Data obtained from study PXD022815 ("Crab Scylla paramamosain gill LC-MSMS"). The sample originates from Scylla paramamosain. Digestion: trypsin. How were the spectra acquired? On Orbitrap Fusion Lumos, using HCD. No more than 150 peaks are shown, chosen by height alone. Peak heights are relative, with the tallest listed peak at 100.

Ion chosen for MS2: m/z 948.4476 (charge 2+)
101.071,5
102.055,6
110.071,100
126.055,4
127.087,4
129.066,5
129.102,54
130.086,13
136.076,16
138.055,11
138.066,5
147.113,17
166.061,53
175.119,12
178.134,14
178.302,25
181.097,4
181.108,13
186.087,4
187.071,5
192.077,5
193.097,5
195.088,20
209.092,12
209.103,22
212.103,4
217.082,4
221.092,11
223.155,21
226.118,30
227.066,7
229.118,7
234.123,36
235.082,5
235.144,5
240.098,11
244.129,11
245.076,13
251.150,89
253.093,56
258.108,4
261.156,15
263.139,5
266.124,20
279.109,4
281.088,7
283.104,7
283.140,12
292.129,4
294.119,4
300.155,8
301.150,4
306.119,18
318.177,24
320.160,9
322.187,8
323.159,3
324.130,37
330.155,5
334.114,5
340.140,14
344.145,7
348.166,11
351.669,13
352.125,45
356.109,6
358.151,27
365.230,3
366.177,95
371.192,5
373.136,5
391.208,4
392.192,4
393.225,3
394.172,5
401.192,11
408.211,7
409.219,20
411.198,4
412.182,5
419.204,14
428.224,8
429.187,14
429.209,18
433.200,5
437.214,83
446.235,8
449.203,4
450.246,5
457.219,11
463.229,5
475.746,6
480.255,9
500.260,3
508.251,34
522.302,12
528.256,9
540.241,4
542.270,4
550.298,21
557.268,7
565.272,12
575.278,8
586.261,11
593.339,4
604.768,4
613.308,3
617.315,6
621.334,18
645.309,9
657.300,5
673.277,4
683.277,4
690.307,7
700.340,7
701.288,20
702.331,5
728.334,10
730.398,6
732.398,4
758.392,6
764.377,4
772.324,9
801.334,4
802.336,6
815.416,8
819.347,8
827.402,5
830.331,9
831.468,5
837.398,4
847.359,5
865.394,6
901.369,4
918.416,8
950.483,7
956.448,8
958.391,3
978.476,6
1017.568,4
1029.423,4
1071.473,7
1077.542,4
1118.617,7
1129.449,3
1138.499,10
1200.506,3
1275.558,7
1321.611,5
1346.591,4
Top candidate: IHDAIAHGYVEDEQGNK - 0.99
Modified residues: none
Molecular formula: C81H122N24O29
Intensity explained: 62%
Bond coverage: 15 of 16
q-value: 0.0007
Precursor neutral mass: 1894.881 Da
Order taken from the database: I1-H2
Matched peaks:
101.071	imm. Q
102.055	imm. E
110.071	imm. H
129.102	y1-H2O
130.086	y1-NH3
136.076	imm. Y
147.113	y1
181.108	internal AH-CO
186.087	internal QG
187.071	internal DA
193.097	internal GY-CO
195.088	internal HG
209.103	internal AH
217.082	internal ED-CO
221.092	internal GY
223.155	a2
227.066	internal ED-H2O
229.118	internal VE
235.144	internal YV-CO
240.098	internal EQ-H2O
244.129	y2-NH3
245.076	internal ED
251.150	b2
253.093	internal HD
258.108	internal EQ
261.156	y2
263.139	internal YV
266.124	internal AHG
300.155	internal DAI
301.150	y3-NH3
318.177	y3
320.160	internal GYV
322.187	internal IAH
324.130	internal HDA
344.145	internal VED
348.166	b3-H2O
358.151	internal HGY
366.177	b3
371.192	internal DAIA
373.136	internal DEQ
393.225	internal AIAH
408.211	b8(2+)
409.219	a4
419.204	b4-H2O
428.224	y4-H2O
429.187	internal AHGY
429.209	y4-NH3
437.214	b4
446.235	y4
449.203	internal GYVE
457.219	internal HGYV
522.302	a5
550.298	b5
557.268	y5-H2O
575.278	y5
593.339	a6
621.334	b6
673.277	y6-NH3
690.307	y6
730.398	a7
758.392	b7
801.334	y7-H2O
815.416	b8
819.347	y7
918.416	y8
950.483	a9
978.476	b9
1077.542	b10
1138.499	y10
1275.558	y11
1321.611	b12
1346.591	y12